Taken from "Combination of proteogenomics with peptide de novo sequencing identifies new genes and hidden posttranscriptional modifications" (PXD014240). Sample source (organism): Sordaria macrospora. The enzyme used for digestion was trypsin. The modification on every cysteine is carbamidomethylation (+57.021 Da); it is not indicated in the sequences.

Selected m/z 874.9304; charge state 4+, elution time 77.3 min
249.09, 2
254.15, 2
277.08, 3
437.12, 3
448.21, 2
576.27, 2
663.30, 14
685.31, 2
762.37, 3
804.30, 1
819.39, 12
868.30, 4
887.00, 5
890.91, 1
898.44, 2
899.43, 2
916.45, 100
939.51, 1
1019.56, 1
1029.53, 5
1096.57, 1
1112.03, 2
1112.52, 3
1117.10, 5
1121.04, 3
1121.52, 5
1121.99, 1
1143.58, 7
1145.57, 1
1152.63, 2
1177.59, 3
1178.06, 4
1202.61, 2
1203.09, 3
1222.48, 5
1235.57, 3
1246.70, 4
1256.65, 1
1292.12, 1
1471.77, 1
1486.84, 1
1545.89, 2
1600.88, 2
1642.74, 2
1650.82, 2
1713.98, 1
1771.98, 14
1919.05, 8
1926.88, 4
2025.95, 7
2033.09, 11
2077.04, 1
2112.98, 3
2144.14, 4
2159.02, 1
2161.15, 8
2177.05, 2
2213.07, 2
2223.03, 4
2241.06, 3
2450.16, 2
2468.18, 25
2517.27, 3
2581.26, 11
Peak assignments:
* 448.21 = y(4)
* 576.27 = y(5)
* 663.30 = y(6)
* 762.37 = y(7)
* 819.39 = y(8)
* 916.45 = y(9)
* 1029.53 = y(10)
* 1143.58 = y(11)
* 1256.65 = y(12)
* 277.08 = b(2)
* 437.12 = b(3)
* 868.30 = b(7)
* 1222.48 = b(10)
* 1642.74 = b(14)
* 1926.88 = b(16)
* 2025.95 = b(17)
* 2112.98 = b(18)
* 2241.06 = b(19)
* 1121.04 = b(19) 2+
* 2468.18 = b(21)
* 2581.26 = b(22)
* 898.44 = y(9)-H2O
* 899.43 = y(9)-NH3
* 2161.15 = y(20)-NH3
* 804.30 = b(7)-CH4SO
* 2177.05 = b(19)-CH4SO
* 2223.03 = b(19)-H2O
* 1112.03 = b(19)-H2O 2+
* 1112.52 = b(19)-NH3 2+
* 2450.16 = b(21)-H2O
* 2517.27 = b(22)-CH4SO
* 249.09 = a(2)
* 254.15 = int. PGV
Matches: {"M[Oxidation]ECGPNYPKEPPIIHFVSQINLPGVSQTDGR": 0.99}
Modifications: oxidation on M1
Mass error: +0.3 ppm
Bond coverage: 17 of 30
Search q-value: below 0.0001
Precursor neutral mass: 3495.692 Da
Order not shown by the fragments: M1-E2, G4-Y7, P8-E10, P11-I14, H15-F16, T28-R31
Probably mixed in: VGYAAQNFPEFQYPSIVGRPILR (3+, m/z 874.80): y(13) 1545.89, y(15) 1771.98, y(16) 1919.05, y(17) 2033.09